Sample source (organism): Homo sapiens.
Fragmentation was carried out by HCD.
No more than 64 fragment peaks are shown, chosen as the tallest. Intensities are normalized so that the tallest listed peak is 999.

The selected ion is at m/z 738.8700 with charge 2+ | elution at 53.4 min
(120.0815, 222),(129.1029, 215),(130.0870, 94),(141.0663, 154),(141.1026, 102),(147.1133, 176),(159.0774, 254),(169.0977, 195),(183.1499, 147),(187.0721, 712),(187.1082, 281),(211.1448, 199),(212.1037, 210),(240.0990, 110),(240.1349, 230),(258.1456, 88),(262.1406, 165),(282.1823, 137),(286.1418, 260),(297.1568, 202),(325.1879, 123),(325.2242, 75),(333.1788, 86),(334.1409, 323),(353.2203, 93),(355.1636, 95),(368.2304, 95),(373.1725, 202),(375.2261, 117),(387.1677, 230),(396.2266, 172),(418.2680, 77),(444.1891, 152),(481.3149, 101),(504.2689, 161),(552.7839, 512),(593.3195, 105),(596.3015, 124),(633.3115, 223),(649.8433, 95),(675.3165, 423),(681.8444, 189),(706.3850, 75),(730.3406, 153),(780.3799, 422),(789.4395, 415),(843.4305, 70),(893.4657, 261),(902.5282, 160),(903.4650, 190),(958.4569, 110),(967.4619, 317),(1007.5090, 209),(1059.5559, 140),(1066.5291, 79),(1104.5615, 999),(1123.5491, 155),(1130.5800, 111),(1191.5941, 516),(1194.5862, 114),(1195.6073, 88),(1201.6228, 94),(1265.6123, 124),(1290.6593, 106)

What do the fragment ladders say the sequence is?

Since the precursor at m/z 738.8700 has charge 2+, its neutral mass is 1475.725 Da.

y series, read from the C-terminus, beginning at water plus a proton (19.018):
y1 147.1133: +128.0955 = K
y2 262.1406: +115.0273 = D
y3 375.2261: +113.0855 = L/I
y4 504.2689: +129.0428 = E
y5 633.3115: +129.0426 = E
y6 780.3799: +147.0684 = F
y7 893.4657: +113.0858 = L/I
y8 1007.5090: +114.0433 = N
y9 1104.5615: +97.0525 = P
y10 1191.5941: +87.0326 = S
y11 1290.6593: +99.0652 = V
Whole peptide (MH+) minus the last y ion: 186.07 = a gap that fits W, or A + D, or E + G (order open)

From the N-terminus, the b series, with one proton (1.007) as its origin:
b? 187.0721: +186.0648 = a gap that fits W, or A + D, or E + G (order open)
b? 286.1418: +99.0697 = V
b? 373.1725: +87.0307 = S

That gives <186.0648>VSPNLFEELDK; these steps do not settle the rest. Any L could be I.

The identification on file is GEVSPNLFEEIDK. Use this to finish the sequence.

Gap 186.0648 -> GE (186.064)
Whole peptide: calculated 1475.714 Da, measured 1475.725.

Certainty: very high
Fragment ions: 147.1133 y1 | 262.1406 y2 | 375.2261 y3 | 504.2689 y4 | 633.3115 y5 | 780.3799 y6 | 893.4657 y7 | 1007.5090 y8 | 1104.5615 y9 | 552.7839 y9^2+ | 1191.5941 y10 | 596.3015 y10^2+ | 1290.6593 y11 | 187.0721 b2 | 286.1418 b3 | 373.1725 b4 | 129.1029 y1-H2O | 130.0870 y1-NH3 | 355.1636 b4-H2O | 159.0774 a2 | 258.1456 a3 | 169.0977 int. VS-H2O | 187.1082 int. VS | 212.1037 int. PN | 325.1879 int. PNL | 730.3406 int. PNLFEE | 120.0815 imm F